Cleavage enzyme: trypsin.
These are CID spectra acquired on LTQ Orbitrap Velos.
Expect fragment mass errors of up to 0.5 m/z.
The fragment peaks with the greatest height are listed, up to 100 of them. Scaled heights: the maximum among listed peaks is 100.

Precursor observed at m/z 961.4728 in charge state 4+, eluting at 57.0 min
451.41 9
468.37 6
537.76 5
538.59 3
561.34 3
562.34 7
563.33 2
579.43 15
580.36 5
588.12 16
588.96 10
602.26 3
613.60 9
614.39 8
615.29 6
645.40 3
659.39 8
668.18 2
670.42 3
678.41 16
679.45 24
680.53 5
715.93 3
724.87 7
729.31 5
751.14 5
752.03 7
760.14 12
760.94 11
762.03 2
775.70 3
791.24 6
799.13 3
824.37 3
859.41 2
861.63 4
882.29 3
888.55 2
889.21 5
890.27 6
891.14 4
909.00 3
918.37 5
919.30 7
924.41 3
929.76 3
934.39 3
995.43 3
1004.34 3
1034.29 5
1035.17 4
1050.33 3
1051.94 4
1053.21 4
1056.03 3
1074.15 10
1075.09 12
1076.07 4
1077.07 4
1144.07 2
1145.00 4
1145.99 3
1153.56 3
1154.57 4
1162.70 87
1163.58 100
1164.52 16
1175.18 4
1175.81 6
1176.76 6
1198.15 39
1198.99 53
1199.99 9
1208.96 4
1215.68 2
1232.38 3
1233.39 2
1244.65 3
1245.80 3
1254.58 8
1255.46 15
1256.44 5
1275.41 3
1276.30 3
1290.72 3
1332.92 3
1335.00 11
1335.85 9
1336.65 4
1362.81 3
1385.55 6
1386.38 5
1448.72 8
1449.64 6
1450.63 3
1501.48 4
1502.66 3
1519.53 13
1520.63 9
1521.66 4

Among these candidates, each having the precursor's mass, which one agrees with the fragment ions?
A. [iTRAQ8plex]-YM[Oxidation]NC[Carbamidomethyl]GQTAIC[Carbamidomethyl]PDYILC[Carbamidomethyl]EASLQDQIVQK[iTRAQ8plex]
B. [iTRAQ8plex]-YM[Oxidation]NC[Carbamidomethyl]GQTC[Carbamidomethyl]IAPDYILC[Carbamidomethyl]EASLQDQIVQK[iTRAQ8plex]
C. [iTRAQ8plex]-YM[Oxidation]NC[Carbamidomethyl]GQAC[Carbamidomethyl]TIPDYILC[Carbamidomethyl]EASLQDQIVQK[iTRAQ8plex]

Answer: B ([iTRAQ8plex]-YM[Oxidation]NC[Carbamidomethyl]GQTC[Carbamidomethyl]IAPDYILC[Carbamidomethyl]EASLQDQIVQK[iTRAQ8plex]). The counts of b and y ions that match are 21 for A, 24 for B and 20 for C.

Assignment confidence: high, 99%
Peak labels: 451.41 = y(1), 468.37 = b(1), 579.43 = y(2), 580.36 = y(2) isotope, 678.41 = y(3), 729.31 = b(3), 1162.70 = y(7), 1198.15 = y(18)(2+), 1335.00 = y(20)(2+), 1362.81 = y(9), 1448.72 = b(9), 1449.64 = b(9) isotope, 1519.53 = b(10), 1520.63 = b(10) isotope